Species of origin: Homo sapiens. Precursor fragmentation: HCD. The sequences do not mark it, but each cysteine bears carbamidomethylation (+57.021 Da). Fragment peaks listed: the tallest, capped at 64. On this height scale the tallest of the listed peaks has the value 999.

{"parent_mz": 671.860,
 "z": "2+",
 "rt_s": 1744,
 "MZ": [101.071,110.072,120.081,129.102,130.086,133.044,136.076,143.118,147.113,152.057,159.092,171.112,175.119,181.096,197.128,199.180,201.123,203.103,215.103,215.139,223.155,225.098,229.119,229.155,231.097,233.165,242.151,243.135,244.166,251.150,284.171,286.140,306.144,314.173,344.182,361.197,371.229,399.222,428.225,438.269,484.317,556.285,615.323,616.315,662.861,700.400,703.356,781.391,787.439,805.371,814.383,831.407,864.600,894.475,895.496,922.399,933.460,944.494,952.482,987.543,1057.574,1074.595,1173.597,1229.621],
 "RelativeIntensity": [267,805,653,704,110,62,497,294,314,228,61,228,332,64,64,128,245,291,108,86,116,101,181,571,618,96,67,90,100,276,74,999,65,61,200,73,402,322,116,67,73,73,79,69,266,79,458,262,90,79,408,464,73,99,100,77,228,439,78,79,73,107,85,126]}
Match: IGDLLQFQGSHK
How sure: almost certain
Mods: none
Explained intensity: 59%
Observed mass: 1341.705 Da
Order not shown by the fragments: G9-S10
Assigned peaks: immonium Q 101.07, immonium H 110.07, immonium F 120.08, y1-18 129.10, y1-17 130.09, a2 143.12, y1 147.11, b2 171.11, int(DL-28) 201.12, int(SH) 225.10, int(DL) 229.12, int(LQ) 242.15, y2 284.17, b3 286.14, a4 371.23, b4 399.22, y4 428.23, y5 556.29, y11(2+) 615.32, precursor-18(2+) 662.86, y6 703.36, b7 787.44, y7-17 814.38, y7 831.41, y8 944.49, y9 1057.57, y11 1229.62